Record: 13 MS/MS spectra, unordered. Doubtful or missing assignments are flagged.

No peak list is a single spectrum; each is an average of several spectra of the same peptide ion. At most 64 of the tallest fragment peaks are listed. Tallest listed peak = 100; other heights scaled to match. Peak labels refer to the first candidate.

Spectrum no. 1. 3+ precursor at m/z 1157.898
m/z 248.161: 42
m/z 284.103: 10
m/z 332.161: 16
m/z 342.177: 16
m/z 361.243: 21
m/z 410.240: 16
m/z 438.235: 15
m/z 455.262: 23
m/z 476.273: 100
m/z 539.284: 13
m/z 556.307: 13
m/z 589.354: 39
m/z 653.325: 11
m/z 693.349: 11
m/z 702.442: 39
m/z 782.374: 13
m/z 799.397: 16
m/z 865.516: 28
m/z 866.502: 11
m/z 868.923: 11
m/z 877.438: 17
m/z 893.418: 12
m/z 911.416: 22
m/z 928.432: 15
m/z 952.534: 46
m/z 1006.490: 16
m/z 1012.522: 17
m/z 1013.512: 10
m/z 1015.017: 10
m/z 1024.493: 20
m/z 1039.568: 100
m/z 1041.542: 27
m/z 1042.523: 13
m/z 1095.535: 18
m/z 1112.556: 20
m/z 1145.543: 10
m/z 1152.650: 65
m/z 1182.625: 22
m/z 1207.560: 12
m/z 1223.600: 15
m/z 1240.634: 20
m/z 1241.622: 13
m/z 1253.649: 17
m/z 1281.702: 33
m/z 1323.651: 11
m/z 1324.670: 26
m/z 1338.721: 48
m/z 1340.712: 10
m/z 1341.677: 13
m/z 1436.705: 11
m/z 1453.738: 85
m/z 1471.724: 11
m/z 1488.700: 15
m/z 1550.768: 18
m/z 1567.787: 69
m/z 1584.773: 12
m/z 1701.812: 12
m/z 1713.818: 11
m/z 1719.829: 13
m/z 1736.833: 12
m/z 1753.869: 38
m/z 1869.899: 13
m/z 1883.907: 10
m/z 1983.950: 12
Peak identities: 248.161 = y2, 361.243 = y3, 438.235 = b4-H2O, 476.273 = y4, 539.284 = b5-H2O, 589.354 = y5, 653.325 = b6-H2O, 702.442 = y6, 782.374 = b7-H2O, 865.516 = y7, 911.416 = b8-H2O, 952.534 = y8, 1024.493 = b9-H2O, 1039.568 = y9, 1042.523 = b9, 1095.535 = b10-H2O, 1152.650 = y10, 1223.600 = b11-H2O, 1241.622 = b11, 1281.702 = y11, 1324.670 = b12-H2O, 1338.721 = y12, 1471.724 = b13-H2O, 1701.812 = b15-H2O, 1719.829 = b15
Best candidate: [+58.0055]-GLNLTNEELAQTFTEWNNGELSSYLIDITK, 90%
Elemental formula: C153H235N37O55; Calculated mass: 3470.6729 Da; Order not fixed by the main ion series: G1-L9, A10-Q11, T12-E15, W16-N18, T29-K30

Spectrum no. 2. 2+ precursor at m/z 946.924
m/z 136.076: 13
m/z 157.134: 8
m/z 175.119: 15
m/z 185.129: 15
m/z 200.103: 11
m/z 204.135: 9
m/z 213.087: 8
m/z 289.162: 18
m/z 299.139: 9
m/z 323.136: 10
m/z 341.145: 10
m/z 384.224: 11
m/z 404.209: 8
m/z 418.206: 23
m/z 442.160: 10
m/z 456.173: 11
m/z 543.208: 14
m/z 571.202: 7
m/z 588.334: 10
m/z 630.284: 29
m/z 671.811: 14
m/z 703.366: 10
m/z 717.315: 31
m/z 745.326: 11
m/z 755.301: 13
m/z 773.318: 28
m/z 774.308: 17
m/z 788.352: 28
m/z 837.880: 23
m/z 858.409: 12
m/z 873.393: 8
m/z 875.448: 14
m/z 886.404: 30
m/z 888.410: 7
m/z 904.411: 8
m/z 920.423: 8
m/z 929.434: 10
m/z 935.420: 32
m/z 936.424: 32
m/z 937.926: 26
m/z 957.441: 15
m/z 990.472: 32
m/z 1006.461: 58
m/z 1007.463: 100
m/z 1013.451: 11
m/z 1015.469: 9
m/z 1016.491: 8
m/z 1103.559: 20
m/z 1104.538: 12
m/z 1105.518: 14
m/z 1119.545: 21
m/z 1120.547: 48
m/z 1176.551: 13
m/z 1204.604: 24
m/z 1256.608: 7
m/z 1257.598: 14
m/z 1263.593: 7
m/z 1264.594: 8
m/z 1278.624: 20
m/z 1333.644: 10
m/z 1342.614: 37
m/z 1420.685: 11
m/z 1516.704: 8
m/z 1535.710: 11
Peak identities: 157.134 = int. IA-CO, 175.119 = y1, 185.129 = int. IA, 213.087 = int. PD, 289.162 = y2, 418.206 = y3, 456.173 = int. PDEN, 630.284 = y5, 671.811 = b14-H2O++, 717.315 = y6, 745.326 = a8, 755.301 = b8-H2O, 773.318 = b8, 788.352 = y7, 837.880 = y16++, 858.409 = a9, 873.393 = y17++, 886.404 = b9, 936.424 = y8, 937.926 = parent-H2O++, 957.441 = b10, 1007.463 = y9, 1105.518 = b11, 1120.547 = y10, 1176.551 = b12, 1257.598 = y11, 1263.593 = b13, 1264.594 = b13 13C, 1342.614 = b14-H2O, 1516.704 = y14
Best candidate: FAGTGDSHIAF[+0.9840]ASPDENR, 99%
Elemental formula: C81H117N23O30; Calculated mass: 1891.8337 Da; Order not fixed by the main ion series: G3-T4, G5-S7, P14-D15

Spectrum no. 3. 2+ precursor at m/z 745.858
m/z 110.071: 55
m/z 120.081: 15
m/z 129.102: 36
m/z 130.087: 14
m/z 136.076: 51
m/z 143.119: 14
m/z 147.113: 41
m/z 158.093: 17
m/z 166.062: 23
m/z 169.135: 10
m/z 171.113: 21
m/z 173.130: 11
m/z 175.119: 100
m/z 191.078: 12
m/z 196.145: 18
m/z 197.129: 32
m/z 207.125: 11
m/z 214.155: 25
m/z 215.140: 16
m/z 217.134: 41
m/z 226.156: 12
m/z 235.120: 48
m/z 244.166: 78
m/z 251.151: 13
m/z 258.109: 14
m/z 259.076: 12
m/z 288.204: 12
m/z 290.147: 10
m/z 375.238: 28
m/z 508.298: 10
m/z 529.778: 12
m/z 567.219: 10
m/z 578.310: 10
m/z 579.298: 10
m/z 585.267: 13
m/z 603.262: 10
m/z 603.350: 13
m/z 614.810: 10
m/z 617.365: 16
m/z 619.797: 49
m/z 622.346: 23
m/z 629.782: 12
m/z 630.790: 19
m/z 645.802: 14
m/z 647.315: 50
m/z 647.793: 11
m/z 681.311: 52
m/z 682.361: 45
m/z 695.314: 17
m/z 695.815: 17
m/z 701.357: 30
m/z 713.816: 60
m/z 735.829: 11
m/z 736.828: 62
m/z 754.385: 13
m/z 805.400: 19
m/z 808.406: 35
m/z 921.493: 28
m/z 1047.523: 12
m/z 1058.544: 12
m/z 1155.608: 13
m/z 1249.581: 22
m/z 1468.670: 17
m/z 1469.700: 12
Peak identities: 158.093 = y1-NH3, 175.119 = y1, 214.155 = a2, 288.204 = y2, 375.238 = y3, 603.350 = y5, 701.357 = y6-NH3, 805.400 = y7, 1047.523 = y9, 1249.581 = y11
Best candidate: QLSDNQSDIDSLR, 99%
Elemental formula: C59H99N19O26; Calculated mass: 1489.7009 Da; Order not fixed by the main ion series: Q1-L2, S3-D4, N5-Q6, S7-D8, I9-D10

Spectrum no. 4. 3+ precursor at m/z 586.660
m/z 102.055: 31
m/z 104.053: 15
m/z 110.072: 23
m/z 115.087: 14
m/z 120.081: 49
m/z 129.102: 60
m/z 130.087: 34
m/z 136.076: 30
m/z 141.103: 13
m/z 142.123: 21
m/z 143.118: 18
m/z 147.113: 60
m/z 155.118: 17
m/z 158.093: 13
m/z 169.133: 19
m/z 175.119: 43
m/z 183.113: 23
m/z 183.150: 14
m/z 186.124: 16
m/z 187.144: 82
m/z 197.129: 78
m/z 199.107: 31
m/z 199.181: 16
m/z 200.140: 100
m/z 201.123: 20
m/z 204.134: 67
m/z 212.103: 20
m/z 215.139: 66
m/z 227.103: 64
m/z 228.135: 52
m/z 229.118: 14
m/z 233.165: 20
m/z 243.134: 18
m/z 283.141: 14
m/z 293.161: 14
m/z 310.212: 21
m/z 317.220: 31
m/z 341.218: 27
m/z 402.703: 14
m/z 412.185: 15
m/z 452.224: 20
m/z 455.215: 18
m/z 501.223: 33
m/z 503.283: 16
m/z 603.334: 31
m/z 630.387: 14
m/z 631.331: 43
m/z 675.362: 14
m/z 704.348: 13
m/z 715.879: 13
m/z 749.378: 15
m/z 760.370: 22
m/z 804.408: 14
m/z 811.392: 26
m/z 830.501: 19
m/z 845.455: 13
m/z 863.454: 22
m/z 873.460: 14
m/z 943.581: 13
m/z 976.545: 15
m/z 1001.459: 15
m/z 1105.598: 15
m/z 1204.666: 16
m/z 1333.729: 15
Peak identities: 102.055 = E immonium, 129.102 = y1-H2O, 130.087 = y1-NH3, 147.113 = y1, 186.124 = y2-H2O, 187.144 = a2, 197.129 = b2-H2O, 204.134 = y2, 215.139 = b2, 283.141 = int. PNA, 310.212 = b3-H2O, 317.220 = y3, 412.185 = int. PNAE, 630.387 = y6, 715.879 = y13++, 804.408 = b7, 1105.598 = y10, 1204.666 = y11, 1333.729 = y12
Best candidate: LTIPEVELPNAELLGK and a sodium ion in place of a proton (+21.982 Da), position not fixed by the fragments, 99%

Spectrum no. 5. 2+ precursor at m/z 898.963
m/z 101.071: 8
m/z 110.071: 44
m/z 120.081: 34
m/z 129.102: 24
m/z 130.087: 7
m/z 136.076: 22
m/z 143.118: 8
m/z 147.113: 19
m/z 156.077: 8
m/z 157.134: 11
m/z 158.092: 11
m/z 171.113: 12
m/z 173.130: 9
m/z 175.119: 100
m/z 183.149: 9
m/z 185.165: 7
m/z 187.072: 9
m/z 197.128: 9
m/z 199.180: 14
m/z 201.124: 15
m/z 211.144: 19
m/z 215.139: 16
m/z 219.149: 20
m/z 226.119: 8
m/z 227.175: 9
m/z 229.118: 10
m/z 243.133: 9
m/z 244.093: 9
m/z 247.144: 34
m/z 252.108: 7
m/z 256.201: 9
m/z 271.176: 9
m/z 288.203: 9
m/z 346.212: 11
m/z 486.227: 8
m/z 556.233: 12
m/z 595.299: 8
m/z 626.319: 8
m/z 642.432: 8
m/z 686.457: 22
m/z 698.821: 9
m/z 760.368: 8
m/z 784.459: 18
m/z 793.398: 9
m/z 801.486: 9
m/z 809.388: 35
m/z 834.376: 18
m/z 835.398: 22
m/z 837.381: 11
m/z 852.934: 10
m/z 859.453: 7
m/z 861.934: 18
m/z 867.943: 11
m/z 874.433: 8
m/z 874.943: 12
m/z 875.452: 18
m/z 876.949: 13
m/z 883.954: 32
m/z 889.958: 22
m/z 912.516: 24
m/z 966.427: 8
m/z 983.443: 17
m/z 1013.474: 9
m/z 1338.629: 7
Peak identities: 120.081 = F immonium, 158.092 = y1-NH3, 175.119 = y1, 219.149 = a2, 247.144 = b2, 271.176 = y2-NH3, 288.203 = y2, 346.212 = b3, 686.457 = y6, 784.459 = y7-NH3, 801.486 = y7, 889.958 = parent-H2O++, 912.516 = y8-H2O
Best candidate: VFVAEPSVEDTIAILR with a potassium ion in place of a proton (+37.956 Da) (unlocalised), 90%

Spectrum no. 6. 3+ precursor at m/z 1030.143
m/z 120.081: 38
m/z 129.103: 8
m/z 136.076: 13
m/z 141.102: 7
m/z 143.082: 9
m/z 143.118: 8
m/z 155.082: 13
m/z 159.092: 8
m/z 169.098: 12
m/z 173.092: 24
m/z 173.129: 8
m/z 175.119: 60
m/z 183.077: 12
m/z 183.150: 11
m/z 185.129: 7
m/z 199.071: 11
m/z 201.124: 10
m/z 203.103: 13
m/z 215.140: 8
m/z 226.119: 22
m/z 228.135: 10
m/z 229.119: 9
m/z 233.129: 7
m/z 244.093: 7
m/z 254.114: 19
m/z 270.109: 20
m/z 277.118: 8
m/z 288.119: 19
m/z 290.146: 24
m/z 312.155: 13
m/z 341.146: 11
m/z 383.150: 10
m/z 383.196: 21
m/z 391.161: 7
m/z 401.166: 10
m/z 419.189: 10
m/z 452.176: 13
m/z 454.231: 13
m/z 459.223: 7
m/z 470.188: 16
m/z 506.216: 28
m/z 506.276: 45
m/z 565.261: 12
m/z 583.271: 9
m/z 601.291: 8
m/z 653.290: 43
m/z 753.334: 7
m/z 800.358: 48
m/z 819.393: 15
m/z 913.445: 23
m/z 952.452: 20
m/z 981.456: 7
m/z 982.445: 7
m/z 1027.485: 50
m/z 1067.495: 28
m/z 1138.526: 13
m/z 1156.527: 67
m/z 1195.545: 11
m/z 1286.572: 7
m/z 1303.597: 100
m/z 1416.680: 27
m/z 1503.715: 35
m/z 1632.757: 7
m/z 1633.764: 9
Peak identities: 120.081 = F immonium, 143.082 = int. AA, 155.082 = int. PG, 173.129 = int. SL-CO, 175.119 = y1, 201.124 = int. SL, 228.135 = int. NL, 244.093 = int. EN, 270.109 = int. AES-H2O, 277.118 = int. FE, 288.119 = int. AES, 290.146 = y2, 391.161 = int. FEN, 401.166 = int. EAAE, 419.189 = y3, 506.216 = y4, 653.290 = y5, 800.358 = y6, 913.445 = y7, 1027.485 = y8, 1138.526 = y9-H2O, 1156.527 = y9, 1286.572 = y10-NH3, 1303.597 = y10, 1416.680 = y11, 1503.715 = y12, 1632.757 = y13, 1633.764 = y13 13C
Best candidate: M[+15.9949]M[+15.9949]RPGEPPTREAAESLFENLFFSEDR, 90%
Elemental formula: C133H202N36O45S2; Calculated mass: 3087.4066 Da; Order not fixed by the main ion series: M1-A13

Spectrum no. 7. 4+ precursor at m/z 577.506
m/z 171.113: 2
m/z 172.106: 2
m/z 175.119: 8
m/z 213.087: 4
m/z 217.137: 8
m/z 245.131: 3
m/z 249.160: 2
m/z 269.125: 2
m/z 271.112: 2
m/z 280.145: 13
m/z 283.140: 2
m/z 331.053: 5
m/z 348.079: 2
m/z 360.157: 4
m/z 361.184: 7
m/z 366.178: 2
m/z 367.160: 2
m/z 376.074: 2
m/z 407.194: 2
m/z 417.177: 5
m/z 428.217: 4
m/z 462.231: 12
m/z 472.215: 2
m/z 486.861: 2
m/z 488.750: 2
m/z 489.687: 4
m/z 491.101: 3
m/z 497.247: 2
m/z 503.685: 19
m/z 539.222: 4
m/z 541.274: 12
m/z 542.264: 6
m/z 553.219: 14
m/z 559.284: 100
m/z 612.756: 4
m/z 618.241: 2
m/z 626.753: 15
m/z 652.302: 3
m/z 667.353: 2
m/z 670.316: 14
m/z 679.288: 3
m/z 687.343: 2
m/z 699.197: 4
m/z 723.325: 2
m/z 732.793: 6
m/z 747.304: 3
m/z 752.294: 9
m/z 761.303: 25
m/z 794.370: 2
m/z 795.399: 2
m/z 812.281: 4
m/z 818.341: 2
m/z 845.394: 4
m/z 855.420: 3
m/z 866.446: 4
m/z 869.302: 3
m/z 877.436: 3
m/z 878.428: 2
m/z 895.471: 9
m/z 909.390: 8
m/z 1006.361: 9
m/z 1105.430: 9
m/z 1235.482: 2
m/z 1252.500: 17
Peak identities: 175.119 = y1, 280.145 = y5++, 283.140 = int. GPQ, 360.157 = int. FPD, 361.184 = y3, 367.160 = int. PDGP, 417.177 = int. FPDG, 462.231 = y4, 541.274 = y5-H2O, 559.284 = y5, 670.316 = y6-NH3, 687.343 = y6
Best candidate: CGNCDAHLGHVFPDGPQPTGER, 60%; alternatively something else, 40%

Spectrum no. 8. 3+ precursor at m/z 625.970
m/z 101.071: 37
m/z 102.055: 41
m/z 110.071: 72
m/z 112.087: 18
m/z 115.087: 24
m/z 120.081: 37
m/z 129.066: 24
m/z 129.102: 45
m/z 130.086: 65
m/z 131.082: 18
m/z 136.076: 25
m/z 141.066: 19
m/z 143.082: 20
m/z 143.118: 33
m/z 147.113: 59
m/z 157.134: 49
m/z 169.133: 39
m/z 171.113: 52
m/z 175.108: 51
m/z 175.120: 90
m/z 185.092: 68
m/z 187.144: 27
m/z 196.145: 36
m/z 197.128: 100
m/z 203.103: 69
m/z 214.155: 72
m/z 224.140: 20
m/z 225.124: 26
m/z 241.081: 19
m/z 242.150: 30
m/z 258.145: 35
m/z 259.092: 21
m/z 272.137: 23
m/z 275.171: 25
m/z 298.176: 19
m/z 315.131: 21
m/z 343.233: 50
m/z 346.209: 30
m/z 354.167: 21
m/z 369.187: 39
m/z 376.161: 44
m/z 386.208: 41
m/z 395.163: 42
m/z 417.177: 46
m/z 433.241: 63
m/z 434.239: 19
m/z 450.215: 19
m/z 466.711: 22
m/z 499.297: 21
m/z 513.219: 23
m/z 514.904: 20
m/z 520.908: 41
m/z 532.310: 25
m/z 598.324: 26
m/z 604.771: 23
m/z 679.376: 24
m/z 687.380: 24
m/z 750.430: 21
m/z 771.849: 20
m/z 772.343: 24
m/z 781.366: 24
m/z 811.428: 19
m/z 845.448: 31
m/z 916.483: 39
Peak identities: 110.071 = H immonium, 112.087 = R-NH3 immonium, 175.108 = a2, 175.120 = y1, 185.092 = b2-H2O, 203.103 = b2, 258.145 = int. VAS, 272.137 = y2-NH3, 298.176 = b3-H2O, 369.187 = y3-NH3, 386.208 = y3, 499.297 = y4, 520.908 = y15+++, 687.380 = y6, 771.849 = y15-H2O++, 772.343 = y15-NH3++, 845.448 = y8, 916.483 = y9
Best candidate: TTLPDSAHVASASTIPNR, carrying a potassium ion in place of a proton (+37.956 Da) at an undetermined site, 90%

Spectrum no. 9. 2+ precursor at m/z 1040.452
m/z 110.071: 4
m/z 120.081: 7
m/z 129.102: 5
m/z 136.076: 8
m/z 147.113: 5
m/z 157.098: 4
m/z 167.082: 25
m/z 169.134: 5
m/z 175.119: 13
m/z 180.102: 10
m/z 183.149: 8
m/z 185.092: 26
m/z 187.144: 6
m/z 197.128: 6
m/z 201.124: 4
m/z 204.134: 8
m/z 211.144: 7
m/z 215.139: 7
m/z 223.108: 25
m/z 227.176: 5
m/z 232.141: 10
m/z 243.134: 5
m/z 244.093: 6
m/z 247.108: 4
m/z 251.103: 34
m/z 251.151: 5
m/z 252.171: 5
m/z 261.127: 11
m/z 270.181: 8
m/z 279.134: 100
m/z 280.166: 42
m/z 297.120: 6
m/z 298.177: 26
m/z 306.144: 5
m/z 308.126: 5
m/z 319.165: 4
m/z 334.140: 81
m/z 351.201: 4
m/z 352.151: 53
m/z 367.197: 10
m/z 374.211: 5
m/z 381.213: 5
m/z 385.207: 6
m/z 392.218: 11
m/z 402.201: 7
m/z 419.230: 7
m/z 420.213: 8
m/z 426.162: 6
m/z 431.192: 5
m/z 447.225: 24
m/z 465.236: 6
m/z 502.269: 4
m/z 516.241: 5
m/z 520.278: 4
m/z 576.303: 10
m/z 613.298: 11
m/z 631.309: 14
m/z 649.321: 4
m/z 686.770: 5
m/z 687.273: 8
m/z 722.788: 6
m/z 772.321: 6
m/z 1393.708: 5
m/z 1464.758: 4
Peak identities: 120.081 = F immonium, 175.119 = y1, 197.128 = b2-CH4SO, 261.127 = b2, 374.211 = b3
Best candidate: IM[+15.9949]LFNETSDDFEFNADR, 60%; alternatively something else, 40%

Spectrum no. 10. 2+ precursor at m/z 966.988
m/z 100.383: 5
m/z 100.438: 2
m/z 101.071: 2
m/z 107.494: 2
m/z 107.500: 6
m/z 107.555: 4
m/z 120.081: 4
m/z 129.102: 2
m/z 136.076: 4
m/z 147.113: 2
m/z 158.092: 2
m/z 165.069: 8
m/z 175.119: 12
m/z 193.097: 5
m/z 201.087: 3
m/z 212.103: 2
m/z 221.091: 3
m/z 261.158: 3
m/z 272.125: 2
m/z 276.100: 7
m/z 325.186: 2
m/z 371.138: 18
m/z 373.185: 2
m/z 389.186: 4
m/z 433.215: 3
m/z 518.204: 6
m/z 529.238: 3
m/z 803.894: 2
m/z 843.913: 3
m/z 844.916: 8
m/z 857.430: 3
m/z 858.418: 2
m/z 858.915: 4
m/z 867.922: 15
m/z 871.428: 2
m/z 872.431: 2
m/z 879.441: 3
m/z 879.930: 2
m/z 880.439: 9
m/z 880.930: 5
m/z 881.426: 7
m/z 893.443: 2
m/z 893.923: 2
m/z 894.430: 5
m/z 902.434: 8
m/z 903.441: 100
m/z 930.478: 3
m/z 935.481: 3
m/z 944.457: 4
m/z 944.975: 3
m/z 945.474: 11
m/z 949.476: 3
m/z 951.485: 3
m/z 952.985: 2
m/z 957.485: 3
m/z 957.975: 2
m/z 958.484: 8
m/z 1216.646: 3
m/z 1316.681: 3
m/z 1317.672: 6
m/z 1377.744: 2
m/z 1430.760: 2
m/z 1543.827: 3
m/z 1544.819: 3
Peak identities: 101.071 = Q immonium, 158.092 = y1-NH3, 175.119 = y1, 212.103 = b2-CH4SO, 276.100 = b2, 325.186 = b3-CH4SO, 389.186 = b3, 871.428 = b8-H2O, 872.431 = b8-H2O 13C, 893.443 = y16++, 957.975 = parent-H2O++, 958.484 = parent-NH3++, 1216.646 = y11, 1317.672 = y12, 1430.760 = y13, 1544.819 = y14
Best candidate: M[+15.9949]QLNITGN[+0.9840]NVEITEALR, 50%; alternatively M[+15.9949]QLNITGNN[+0.9840]VEITEALR, 40%
Positional isomers that this scan does not fully resolve.

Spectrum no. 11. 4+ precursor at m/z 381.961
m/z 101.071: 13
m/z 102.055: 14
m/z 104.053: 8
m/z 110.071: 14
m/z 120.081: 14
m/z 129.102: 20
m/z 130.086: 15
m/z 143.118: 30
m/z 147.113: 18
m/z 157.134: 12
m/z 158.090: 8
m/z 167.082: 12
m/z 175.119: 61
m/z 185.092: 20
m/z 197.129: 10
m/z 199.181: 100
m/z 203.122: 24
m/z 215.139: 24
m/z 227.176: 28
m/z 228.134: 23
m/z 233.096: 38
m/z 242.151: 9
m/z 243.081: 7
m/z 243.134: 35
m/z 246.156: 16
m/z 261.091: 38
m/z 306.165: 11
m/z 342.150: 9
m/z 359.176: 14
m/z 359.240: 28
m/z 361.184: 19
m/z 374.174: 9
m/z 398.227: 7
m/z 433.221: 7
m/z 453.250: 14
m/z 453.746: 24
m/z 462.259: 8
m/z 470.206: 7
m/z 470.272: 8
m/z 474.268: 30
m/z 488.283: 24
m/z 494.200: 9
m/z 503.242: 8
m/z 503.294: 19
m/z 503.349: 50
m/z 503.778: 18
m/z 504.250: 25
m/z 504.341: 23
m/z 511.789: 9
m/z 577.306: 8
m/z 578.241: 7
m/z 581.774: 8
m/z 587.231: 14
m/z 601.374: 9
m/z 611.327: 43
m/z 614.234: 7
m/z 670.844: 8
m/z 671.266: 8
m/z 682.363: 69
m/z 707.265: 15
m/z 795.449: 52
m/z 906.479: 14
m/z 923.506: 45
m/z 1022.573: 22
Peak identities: 101.071 = Q immonium, 102.055 = E immonium, 104.053 = M immonium, 110.071 = H immonium, 158.090 = y1-NH3, 175.119 = y1, 199.181 = a2, 215.139 = int. LE-CO, 227.176 = b2, 228.134 = int. VQ, 242.151 = int. QL, 243.134 = int. LE, 306.165 = y5++, 361.184 = y3, 398.227 = y7++, 453.250 = y8-H2O++, 453.746 = y8-NH3++, 462.259 = y8++, 474.268 = y4, 511.789 = y9++, 611.327 = y5, 682.363 = y6, 795.449 = y7, 906.479 = y8-NH3, 923.506 = y8, 1022.573 = y9
Best candidate: LLEM[+15.9949]VQLAHLADR, 99%
Elemental formula: C66H113N19O20S; Calculated mass: 1523.8130 Da; Order not fixed by the main ion series: E3-M4, A11-D12

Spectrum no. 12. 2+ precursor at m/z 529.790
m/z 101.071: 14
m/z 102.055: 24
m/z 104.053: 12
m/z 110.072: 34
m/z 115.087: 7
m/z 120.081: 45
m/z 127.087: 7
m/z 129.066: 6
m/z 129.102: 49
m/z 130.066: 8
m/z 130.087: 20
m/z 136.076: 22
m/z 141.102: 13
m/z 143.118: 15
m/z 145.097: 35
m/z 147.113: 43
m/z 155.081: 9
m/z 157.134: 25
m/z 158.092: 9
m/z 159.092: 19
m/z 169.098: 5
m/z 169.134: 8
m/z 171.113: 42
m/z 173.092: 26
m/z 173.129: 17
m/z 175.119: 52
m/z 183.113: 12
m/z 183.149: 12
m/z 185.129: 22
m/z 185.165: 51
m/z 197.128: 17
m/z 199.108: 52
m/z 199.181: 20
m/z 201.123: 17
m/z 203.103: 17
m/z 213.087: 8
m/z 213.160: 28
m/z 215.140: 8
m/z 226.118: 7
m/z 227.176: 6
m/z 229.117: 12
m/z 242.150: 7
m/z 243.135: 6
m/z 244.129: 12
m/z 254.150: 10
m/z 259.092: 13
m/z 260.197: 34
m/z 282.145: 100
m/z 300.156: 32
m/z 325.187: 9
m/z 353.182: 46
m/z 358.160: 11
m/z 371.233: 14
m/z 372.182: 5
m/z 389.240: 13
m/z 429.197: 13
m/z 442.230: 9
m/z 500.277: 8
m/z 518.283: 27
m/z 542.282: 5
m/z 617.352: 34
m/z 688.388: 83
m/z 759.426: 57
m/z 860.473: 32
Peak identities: 102.055 = E immonium, 129.102 = y1-H2O, 130.087 = y1-NH3, 145.097 = int. TA-CO, 147.113 = y1, 155.081 = int. TA-H2O, 171.113 = a2, 173.092 = int. TA, 173.129 = int. VT-CO, 183.113 = int. VT-H2O, 199.108 = b2, 201.123 = int. VT, 215.140 = int. EL-CO, 226.118 = int. TAA-H2O, 229.117 = int. VE, 242.150 = int. AAV, 243.135 = int. EL, 244.129 = int. TAA, 259.092 = int. EE, 260.197 = y2, 282.145 = b3-H2O, 300.156 = b3, 353.182 = b4-H2O, 358.160 = int. VEE, 371.233 = y3-H2O, 372.182 = int. EEL, 389.240 = y3, 429.197 = int. AVEE, 442.230 = b5, 500.277 = y4-H2O, 518.283 = y4, 617.352 = y5, 688.388 = y6, 759.426 = y7, 860.473 = y8
Best candidate: [+27.9949]-AVTAAVEELK, 99%
Elemental formula: C46H79N11O17; Calculated mass: 1057.5655 Da; Order not fixed by the main ion series: A1-V2

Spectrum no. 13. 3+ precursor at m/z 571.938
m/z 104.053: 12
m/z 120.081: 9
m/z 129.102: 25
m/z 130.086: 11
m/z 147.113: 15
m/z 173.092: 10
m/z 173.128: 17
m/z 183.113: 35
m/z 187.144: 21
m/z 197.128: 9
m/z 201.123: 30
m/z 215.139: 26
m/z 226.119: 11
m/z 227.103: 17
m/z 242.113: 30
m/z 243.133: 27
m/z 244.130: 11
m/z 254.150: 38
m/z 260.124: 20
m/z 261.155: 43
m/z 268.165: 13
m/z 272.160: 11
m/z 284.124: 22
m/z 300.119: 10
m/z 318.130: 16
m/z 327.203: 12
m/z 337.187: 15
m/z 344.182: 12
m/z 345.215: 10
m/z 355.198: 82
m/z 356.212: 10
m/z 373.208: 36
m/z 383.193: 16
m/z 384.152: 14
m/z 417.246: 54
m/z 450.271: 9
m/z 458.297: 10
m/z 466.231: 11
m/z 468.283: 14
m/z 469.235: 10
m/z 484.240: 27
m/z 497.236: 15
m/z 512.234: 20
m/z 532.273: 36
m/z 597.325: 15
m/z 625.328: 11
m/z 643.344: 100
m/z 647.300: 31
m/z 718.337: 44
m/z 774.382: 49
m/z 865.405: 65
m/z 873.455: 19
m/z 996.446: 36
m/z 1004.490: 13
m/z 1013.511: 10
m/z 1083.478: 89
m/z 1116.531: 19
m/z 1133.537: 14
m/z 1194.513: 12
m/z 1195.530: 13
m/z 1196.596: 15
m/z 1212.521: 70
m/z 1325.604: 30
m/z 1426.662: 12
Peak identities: 104.053 = M immonium, 120.081 = F immonium, 129.102 = y1-H2O, 130.086 = y1-NH3, 147.113 = y1, 173.092 = int. AT, 173.128 = a2, 183.113 = b2-H2O, 187.144 = int. TL-CO, 197.128 = int. TL-H2O, 201.123 = b2, 215.139 = int. TL, 242.113 = int. SAT-H2O, 243.133 = int. LE, 244.130 = y2-NH3, 254.150 = b3-H2O, 260.124 = int. SAT, 261.155 = y2, 272.160 = b3, 344.182 = int. TLE, 345.215 = a4, 355.198 = b4-H2O, 373.208 = b4, 417.246 = y4, 468.283 = b5-H2O, 532.273 = y5, 597.325 = b6-H2O, 647.300 = y6, 718.337 = y7, 865.405 = y8
Best candidate: LSATLESM[+15.9949]FADDGVNK, 99%
Elemental formula: C72H116N18O28S; Calculated mass: 1712.7927 Da; Order not fixed by the main ion series: L1-S2, L5-M8, G13-V14

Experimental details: The sample was prepared from Escherichia coli. Fragment ions were generated by HCD.